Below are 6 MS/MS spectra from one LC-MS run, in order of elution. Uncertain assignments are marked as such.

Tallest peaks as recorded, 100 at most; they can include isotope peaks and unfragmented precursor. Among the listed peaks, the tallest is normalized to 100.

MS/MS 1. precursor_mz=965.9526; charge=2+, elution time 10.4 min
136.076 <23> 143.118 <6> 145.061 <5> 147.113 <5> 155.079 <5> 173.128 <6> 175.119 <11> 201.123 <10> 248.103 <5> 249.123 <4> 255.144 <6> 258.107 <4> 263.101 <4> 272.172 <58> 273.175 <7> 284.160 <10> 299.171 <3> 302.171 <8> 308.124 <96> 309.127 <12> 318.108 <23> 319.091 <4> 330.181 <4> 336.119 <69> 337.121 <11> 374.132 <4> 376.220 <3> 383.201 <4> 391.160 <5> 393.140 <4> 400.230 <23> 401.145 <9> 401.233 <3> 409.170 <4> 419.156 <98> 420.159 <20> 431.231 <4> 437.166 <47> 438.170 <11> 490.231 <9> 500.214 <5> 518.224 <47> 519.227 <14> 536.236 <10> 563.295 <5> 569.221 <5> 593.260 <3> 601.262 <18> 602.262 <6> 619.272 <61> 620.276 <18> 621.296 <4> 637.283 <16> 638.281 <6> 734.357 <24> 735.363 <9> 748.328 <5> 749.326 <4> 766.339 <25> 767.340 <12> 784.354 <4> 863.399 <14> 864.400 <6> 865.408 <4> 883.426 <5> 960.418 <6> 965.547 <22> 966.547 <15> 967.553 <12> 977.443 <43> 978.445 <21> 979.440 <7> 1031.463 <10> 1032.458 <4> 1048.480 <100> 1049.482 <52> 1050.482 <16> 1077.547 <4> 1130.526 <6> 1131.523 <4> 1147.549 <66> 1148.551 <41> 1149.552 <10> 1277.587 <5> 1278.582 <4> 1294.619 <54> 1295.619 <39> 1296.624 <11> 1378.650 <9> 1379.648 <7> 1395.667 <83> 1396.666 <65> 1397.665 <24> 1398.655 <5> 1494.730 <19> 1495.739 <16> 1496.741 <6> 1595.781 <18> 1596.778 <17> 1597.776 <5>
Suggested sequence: [Carbamidomethyl]-DYTVTFVANENGYQPR
Reliability: 70%
Other candidates: none of these [30%]
Ions assigned:
175.119 → y1
272.172 → y2
400.230 → y3
563.295 → y4
734.357 → y6
863.399 → y7
977.443 → y8
1048.480 → y9
1147.549 → y10
1294.619 → y11
1395.667 → y12
1494.730 → y13
1595.781 → y14
336.119 → b2
437.166 → b3
536.236 → b4
637.283 → b5
784.354 → b6
883.426 → b7
255.144 → y2-NH3
383.201 → y3-NH3
960.418 → y8-NH3
1031.463 → y9-NH3
1130.526 → y10-NH3
1277.587 → y11-NH3
1378.650 → y12-NH3
318.108 → b2-H2O
419.156 → b3-H2O
518.224 → b4-H2O
619.272 → b5-H2O
766.339 → b6-H2O
145.061 → a1
308.124 → a2
409.170 → a3
173.128 → TV-CO internal
201.123 → TV internal
249.123 → TF internal
284.160 → TVT-H2O internal
302.171 → TVT internal
136.076 → imm(Y)
273.175 → y2 isotope
309.127 → a2 isotope
337.121 → b2 isotope
401.233 → y3 isotope
420.159 → b3-H2O isotope
438.170 → b3 isotope
519.227 → b4-H2O isotope
620.276 → b5-H2O isotope
638.281 → b5 isotope
735.363 → y6 isotope
767.340 → b6-H2O isotope
864.400 → y7 isotope
865.408 → y7 2nd isotope
978.445 → y8 isotope
979.440 → y8 2nd isotope
1032.458 → y9-NH3 isotope
1049.482 → y9 isotope
1050.482 → y9 2nd isotope
1131.523 → y10-NH3 isotope
1148.551 → y10 isotope
1149.552 → y10 2nd isotope
1278.582 → y11-NH3 isotope
1295.619 → y11 isotope
1296.624 → y11 2nd isotope
1379.648 → y12-NH3 isotope
1396.666 → y12 isotope
1397.665 → y12 2nd isotope
1495.739 → y13 isotope
1496.741 → y13 2nd isotope
1596.778 → y14 isotope
1597.776 → y14 2nd isotope

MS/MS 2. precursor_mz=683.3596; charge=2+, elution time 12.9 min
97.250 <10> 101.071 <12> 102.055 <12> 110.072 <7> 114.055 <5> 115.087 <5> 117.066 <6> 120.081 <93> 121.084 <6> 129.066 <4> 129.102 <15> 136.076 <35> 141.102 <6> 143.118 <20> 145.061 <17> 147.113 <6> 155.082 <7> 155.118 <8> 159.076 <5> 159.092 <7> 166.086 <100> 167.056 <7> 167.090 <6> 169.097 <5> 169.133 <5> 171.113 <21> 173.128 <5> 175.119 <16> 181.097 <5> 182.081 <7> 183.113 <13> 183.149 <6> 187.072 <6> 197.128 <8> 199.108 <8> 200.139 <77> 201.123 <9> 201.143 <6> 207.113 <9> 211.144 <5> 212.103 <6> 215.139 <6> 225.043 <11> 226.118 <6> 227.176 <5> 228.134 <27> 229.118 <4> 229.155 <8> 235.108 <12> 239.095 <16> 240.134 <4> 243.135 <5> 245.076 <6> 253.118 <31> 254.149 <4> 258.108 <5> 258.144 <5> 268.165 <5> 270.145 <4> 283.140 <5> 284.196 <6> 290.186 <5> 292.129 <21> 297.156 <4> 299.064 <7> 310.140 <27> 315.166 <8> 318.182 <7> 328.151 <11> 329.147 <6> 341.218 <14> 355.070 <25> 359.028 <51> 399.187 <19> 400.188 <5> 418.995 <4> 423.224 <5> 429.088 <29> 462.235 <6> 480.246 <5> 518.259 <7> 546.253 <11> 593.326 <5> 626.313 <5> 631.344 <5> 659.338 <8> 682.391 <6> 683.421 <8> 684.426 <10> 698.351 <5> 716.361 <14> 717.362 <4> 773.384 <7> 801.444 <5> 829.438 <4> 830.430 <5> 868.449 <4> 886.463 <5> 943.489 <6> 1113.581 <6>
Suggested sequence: NLPTEAFLGIGSF
Reliability: 99%
Other candidates: none in contention
Monoisotopic mass: 1364.6976 Da
Mass error: +5.1 ppm
Source protein: Apolipophorins (Q9U943)
Ions assigned:
166.086 → y1
253.118 → y2
310.140 → y3
423.224 → y4
480.246 → y5
593.326 → y6
228.134 → b2
626.313 → b6
773.384 → b7
886.463 → b8
943.489 → b9
235.108 → y2-H2O
292.129 → y3-H2O
462.235 → y5-H2O
868.449 → b8-H2O
200.139 → a2
240.134 → IGS-H2O internal
258.144 → IGS internal
284.196 → LGI internal
315.166 → GIGS internal
318.182 → FLG internal
328.151 → PTE internal
341.218 → LGIG internal
399.187 → PTEA internal
546.253 → PTEAF internal
659.338 → PTEAFL internal
102.055 → imm(E)
120.081 → imm(F)
121.084 → imm(F) isotope
167.090 → y1 isotope
201.143 → a2 isotope
400.188 → PTEA internal isotope

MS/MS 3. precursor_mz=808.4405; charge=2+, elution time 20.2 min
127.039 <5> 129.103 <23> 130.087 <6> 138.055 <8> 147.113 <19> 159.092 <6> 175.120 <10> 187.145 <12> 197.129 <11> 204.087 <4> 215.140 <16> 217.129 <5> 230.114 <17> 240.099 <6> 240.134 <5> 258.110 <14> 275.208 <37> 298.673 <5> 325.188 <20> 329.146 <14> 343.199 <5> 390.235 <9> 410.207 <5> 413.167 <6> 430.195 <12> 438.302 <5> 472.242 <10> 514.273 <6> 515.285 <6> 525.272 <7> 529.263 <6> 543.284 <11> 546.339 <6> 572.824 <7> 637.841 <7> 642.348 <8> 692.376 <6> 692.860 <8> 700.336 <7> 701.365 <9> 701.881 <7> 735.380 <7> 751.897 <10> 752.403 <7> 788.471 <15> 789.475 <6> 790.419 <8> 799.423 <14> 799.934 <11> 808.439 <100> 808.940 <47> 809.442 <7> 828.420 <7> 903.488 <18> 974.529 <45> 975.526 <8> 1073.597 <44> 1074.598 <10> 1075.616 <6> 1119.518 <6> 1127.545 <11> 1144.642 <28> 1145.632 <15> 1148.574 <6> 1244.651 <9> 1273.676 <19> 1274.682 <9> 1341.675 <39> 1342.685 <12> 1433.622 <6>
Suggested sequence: LTQEAVADLERN[Deamidated]KK
Reliability: 99%
Other candidates: none in contention
Monoisotopic mass: 1614.8577 Da
Mass error: +5.4 ppm
Ions assigned:
147.113 → y1
275.208 → y2
390.235 → y3
546.339 → y4
788.471 → y6
903.488 → y7
974.529 → y8
1073.597 → y9
1144.642 → y10
572.824 → y10++
1273.676 → y11
701.365 → y12++
751.897 → y13++
215.140 → b2
343.199 → b3
472.242 → b4
543.284 → b5
642.348 → b6
828.420 → b8
1341.675 → b12
735.380 → b13++
129.103 → y1-H2O
130.087 → y1-NH3
692.376 → y12-H2O++
692.860 → y12-NH3++
197.129 → b2-H2O
325.188 → b3-H2O
525.272 → b5-H2O
187.145 → a2
515.285 → a5
799.423 → precursor-H2O++
808.439 → precursor++
230.114 → TQ internal
240.099 → QE-H2O internal
258.110 → QE internal
329.146 → QEA internal
430.195 → TQEA internal
752.403 → y13++ isotope
789.475 → y6 isotope
808.940 → precursor++ isotope
809.442 → precursor++ 2nd isotope
975.526 → y8 isotope
1074.598 → y9 isotope
1274.682 → y11 isotope
1342.685 → b12 isotope

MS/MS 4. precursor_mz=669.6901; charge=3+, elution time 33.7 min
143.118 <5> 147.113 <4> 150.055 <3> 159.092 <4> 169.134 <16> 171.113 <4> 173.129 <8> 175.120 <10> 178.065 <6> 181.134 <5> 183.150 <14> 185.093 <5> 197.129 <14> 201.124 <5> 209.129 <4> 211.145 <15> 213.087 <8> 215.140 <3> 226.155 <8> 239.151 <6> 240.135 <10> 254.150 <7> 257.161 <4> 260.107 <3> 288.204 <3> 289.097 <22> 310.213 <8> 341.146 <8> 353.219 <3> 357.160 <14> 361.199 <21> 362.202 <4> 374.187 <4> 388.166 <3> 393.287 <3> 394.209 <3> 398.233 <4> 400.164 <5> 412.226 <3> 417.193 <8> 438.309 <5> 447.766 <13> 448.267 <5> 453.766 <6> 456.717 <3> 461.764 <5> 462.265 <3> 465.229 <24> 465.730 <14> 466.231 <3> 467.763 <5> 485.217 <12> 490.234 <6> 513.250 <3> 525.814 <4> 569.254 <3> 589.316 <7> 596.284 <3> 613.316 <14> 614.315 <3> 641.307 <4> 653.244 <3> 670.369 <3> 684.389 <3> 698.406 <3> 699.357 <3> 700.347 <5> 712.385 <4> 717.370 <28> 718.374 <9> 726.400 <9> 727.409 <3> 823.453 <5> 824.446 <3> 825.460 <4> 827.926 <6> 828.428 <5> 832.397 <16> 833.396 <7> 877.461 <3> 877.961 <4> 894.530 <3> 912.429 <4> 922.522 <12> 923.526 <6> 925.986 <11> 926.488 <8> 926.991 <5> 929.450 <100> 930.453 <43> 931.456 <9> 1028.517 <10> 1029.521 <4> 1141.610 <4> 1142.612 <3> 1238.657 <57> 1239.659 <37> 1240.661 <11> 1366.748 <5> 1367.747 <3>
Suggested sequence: [Carbamidomethyl]-VPVC[Carbamidomethyl]QKPLVPDQVEWR
Reliability: 90%
Other candidates: none in contention
Monoisotopic mass: 2006.0408 Da
Mass error: +3.8 ppm
Source protein: Vitellogenin A (VgA, A0A1L5LBJ0)
Ions assigned:
175.120 → y1
361.199 → y2
589.316 → y4
717.370 → y5
832.397 → y6
929.450 → y7
465.229 → y7++
1028.517 → y8
1141.610 → y9
1238.657 → y10
1366.748 → y11
827.926 → y13++
877.461 → y14++
925.986 → y15++
254.150 → b2
353.219 → b3
513.250 → b4
641.307 → b5
699.357 → y5-H2O
700.347 → y5-NH3
912.429 → y7-NH3
456.717 → y7-NH3++
226.155 → a2
613.316 → a5
169.134 → PV-CO internal
183.150 → PL-CO internal
185.093 → PD-CO internal
197.129 → PV internal
211.145 → PL internal
213.087 → PD internal
257.161 → QK internal
260.107 → VC[Carbamidomethyl] internal
289.097 → C[Carbamidomethyl]Q internal
310.213 → PLV internal
341.146 → PDQ internal
357.160 → PVC[Carbamidomethyl] internal
388.166 → VC[Carbamidomethyl]Q internal
417.193 → C[Carbamidomethyl]QK internal
438.309 → KPLV internal
485.217 → PVC[Carbamidomethyl]Q internal
569.254 → PDQVE internal
159.092 → imm(W)
362.202 → y2 isotope
465.730 → y7++ isotope
466.231 → y7++ 2nd isotope
614.315 → a5 isotope
718.374 → y5 isotope
828.428 → y13++ isotope
833.396 → y6 isotope
877.961 → y14++ isotope
926.488 → y15++ isotope
926.991 → y15++ 2nd isotope
930.453 → y7 isotope
931.456 → y7 2nd isotope
1029.521 → y8 isotope
1142.612 → y9 isotope
1239.659 → y10 isotope
1240.661 → y10 2nd isotope
1367.747 → y11 isotope

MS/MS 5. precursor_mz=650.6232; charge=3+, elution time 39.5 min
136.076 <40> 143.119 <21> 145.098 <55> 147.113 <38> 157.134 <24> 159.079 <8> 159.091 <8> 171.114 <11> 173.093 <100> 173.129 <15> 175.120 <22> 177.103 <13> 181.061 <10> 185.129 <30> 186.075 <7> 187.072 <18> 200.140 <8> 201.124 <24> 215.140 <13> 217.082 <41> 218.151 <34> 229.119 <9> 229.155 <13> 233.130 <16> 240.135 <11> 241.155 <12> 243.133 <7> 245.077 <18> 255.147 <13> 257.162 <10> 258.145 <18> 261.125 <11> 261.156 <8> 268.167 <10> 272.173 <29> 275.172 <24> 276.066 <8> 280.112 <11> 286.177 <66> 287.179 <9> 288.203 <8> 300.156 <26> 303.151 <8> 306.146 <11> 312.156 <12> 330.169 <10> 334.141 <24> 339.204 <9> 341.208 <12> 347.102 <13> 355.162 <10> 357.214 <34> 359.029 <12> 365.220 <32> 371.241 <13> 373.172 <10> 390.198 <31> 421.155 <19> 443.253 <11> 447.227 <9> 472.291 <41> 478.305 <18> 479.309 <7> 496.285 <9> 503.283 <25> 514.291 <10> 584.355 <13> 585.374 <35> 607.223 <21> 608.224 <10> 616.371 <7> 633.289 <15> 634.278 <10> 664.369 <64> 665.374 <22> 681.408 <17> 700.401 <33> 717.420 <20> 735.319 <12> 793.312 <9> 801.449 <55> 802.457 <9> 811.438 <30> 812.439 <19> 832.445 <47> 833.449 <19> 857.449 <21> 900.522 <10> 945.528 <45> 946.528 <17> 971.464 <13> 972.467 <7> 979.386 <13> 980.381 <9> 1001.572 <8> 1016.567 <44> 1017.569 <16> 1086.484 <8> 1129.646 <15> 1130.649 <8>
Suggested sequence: no confident match

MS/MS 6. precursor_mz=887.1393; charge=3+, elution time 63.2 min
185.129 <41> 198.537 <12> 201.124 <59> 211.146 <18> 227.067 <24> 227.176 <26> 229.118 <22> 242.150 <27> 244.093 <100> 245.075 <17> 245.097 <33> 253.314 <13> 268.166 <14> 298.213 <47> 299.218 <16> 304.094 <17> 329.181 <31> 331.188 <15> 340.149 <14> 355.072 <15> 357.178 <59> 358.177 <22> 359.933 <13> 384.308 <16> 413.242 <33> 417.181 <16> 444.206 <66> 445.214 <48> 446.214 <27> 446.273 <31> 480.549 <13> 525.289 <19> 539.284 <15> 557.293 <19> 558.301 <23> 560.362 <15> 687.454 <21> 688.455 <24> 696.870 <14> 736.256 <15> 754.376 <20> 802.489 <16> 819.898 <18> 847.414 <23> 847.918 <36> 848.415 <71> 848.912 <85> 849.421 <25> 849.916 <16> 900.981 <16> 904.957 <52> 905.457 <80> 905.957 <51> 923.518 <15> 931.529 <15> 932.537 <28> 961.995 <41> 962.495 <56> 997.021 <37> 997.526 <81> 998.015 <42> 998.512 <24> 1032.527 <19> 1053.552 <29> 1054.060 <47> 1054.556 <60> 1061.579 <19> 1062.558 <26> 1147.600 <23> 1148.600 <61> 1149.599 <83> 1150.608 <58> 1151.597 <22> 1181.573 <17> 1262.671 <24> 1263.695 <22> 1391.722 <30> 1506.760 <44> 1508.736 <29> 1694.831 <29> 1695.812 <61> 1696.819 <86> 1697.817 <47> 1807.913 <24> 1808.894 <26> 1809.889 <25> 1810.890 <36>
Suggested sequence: SLQDIIAILGMDELSEEDKLTVAR
Reliability: 90%
Other candidates: none in contention
Monoisotopic mass: 2658.3786 Da
Mass error: +6.6 ppm
Ions assigned:
446.273 → y4
687.454 → y6
802.489 → y7
931.529 → y8
1147.600 → y10
201.124 → b2
329.181 → b3
444.206 → b4
557.293 → b5
539.284 → b5-H2O

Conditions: Six edible insect species were profiled by nanoflow LC-MS/MS to build homology-based protein databases and detect allergens. The design compares species rather than treatments. Dried whole insects milled to powder; heterogeneous phase digestion with trypsin after TCEP reduction and IAA alkylation; nano-HPLC C18 (short 12 min or long 92 min gradient), Q Exactive DDA top 10. Conditions of this sample: material: dried whole insect powder. Protease for the digest: trypsin. Acquisition instrument: Q Exactive HF.